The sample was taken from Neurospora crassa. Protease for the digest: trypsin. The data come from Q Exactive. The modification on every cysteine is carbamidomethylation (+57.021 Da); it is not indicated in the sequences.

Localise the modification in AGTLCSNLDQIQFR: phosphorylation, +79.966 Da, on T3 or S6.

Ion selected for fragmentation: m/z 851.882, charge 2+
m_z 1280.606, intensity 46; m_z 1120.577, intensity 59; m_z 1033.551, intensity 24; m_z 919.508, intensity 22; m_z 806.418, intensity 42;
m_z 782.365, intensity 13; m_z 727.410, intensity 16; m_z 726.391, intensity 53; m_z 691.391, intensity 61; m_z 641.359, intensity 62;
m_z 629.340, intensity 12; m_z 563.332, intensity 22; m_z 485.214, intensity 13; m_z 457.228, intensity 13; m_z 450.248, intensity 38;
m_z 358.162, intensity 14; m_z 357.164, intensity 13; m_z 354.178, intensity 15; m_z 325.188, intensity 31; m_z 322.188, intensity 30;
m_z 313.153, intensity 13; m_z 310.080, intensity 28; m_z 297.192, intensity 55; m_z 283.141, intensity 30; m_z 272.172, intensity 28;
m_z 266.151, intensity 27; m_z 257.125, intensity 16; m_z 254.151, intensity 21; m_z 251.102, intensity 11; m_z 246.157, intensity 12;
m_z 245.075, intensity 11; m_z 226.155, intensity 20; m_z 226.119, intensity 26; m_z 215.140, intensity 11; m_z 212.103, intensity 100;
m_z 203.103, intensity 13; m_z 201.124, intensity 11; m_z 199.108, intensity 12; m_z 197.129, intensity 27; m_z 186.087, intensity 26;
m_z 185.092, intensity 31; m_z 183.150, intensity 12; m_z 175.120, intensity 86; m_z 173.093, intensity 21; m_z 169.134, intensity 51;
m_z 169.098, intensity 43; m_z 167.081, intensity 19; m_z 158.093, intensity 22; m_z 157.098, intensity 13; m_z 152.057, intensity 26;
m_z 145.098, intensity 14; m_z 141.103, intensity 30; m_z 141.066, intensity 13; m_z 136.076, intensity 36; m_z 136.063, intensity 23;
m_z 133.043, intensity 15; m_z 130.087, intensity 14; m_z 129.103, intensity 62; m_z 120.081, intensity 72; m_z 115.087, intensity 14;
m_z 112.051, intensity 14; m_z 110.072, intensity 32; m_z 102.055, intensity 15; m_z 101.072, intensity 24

The modified residue is T3: AGT[Phospho]LCSNLDQIQFR. The fragment evidence, b3 at 310.080, y9 at 1120.577 and y10 at 1280.606, agrees with T3 but not with S6.

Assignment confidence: 0.99
Explained peaks:
212.103: b3-H3PO4
175.120: y1
120.081: Imm-F
691.391: y5
1120.577: y9
1280.606: y10
806.418: y6
450.248: y3
325.188: b4-H3PO4
322.188: y2
310.080: b3
101.072: a2
1033.551: y8
919.508: y7
563.332: y4
158.093: y1-NH3
133.043: Imm-C(cam)
485.214: b5-H3PO4